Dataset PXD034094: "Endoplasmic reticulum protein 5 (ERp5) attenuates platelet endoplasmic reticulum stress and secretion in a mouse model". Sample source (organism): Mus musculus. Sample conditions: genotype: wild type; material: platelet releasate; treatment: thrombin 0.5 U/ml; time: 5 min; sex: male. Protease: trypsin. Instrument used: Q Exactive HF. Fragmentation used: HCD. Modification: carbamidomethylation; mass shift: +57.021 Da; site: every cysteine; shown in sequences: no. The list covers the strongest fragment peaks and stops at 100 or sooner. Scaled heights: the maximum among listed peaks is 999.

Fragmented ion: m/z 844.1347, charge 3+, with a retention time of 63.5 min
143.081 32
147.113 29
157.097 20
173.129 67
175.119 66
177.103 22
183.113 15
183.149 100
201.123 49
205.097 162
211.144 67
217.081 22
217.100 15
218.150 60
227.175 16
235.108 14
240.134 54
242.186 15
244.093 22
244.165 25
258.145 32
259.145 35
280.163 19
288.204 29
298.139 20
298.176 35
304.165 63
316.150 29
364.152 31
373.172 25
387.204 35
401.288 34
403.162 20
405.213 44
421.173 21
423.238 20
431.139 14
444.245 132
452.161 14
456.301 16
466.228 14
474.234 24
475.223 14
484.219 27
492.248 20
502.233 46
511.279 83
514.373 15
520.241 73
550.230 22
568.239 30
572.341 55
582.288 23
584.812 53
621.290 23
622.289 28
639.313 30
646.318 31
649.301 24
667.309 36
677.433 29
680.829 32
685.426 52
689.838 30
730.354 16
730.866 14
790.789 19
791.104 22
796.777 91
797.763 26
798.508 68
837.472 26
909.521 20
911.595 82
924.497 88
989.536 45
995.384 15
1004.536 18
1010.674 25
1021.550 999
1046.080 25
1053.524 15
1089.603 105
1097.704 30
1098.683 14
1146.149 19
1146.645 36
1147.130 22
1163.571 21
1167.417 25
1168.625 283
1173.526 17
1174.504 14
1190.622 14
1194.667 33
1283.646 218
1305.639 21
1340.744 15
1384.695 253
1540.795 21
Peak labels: {"143.081": "b2", "147.113": "y1", "201.123": "y2-NH3", "218.150": "y2", "240.134": "b3", "280.163": "PLS-H2O internal", "298.139": "PEA internal", "298.176": "PLS internal", "444.245": "y4", "456.301": "y8++", "572.341": "y5", "685.426": "y6", "796.777": "y22+++", "798.508": "y7", "909.521": "y17++", "911.595": "y8", "989.536": "y18++", "1010.674": "y9", "1046.080": "y19++", "1089.603": "y20++", "1097.704": "y10", "1146.149": "y21++", "1146.645": "y21++ iso1", "1194.667": "y22++", "1305.639": "b13"}
Best candidate: AAPLSLCALTAVDQSVLLLKPEAK and a sodium ion in place of a proton (+21.982 Da), position not fixed by the fragments
P(correct): 90%
Organism: Mus musculus